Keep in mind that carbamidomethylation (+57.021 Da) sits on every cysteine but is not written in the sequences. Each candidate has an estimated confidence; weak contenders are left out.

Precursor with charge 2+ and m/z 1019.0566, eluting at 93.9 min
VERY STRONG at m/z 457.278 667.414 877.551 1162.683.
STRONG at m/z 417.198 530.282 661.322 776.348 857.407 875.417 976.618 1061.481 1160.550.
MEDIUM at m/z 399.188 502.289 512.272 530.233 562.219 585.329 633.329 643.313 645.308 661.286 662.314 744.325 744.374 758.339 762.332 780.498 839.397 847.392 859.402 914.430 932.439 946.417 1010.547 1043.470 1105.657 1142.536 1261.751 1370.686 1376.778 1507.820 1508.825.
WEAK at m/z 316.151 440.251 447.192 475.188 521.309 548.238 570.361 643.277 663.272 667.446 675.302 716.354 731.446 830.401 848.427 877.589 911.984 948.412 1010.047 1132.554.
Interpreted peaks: no ion series assigned
Proposed peptide: not identified

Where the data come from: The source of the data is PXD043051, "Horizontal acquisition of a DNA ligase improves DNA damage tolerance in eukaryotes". The sample under study is from Adineta vaga. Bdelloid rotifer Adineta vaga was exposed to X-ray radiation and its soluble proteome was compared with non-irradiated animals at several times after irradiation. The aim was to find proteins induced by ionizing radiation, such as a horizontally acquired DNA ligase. Recorded for this sample: material: whole animal soluble protein extract. The sample was digested using trypsin. The mass spectrometer was timsTOF Pro.